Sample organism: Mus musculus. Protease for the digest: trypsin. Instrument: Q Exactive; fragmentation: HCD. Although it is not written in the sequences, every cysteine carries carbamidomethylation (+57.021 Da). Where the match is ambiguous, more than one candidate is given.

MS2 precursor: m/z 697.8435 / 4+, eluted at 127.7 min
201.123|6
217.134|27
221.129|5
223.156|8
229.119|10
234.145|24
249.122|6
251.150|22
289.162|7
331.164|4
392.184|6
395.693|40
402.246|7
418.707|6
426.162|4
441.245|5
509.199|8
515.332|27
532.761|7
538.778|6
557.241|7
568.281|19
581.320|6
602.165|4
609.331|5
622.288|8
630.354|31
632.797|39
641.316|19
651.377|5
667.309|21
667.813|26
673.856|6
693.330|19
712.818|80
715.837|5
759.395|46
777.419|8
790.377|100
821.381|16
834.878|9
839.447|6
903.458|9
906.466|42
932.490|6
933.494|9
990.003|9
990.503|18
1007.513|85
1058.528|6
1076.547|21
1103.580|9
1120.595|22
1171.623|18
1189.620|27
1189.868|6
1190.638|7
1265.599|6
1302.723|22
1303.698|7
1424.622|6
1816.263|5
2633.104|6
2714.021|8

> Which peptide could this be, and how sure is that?
HLAEFTHVEAECPFLTFEDLLNR
Certainty: near certain

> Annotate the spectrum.
221.129 internal FT-CO, 223.156 a2, 249.122 internal FT, 251.150 b2, 289.162 y2, 402.246 y3, 418.707 b7++, 515.332 y4, 532.761 b9++, 568.281 b10++, 630.354 y5, 632.797 b11++, 673.856 y11-H2O++, 693.330 parent-H2O++++, 712.818 b12++, 759.395 y6, 834.878 b14++, 906.466 y7, 990.503 y8-NH3, 1007.513 y8, 1103.580 y9-NH3, 1120.595 y9, 1424.622 b12
Apparently also in the isolation window: LDYFLLSHSLLPALCDSK, charge 3, m/z 698.03; its peaks: 229.119 b2, 234.145 y2, 392.184 b3, 509.199 y4, 622.288 y5, 790.377 y7, 903.458 y8, 1076.547 b9, 1189.620 b10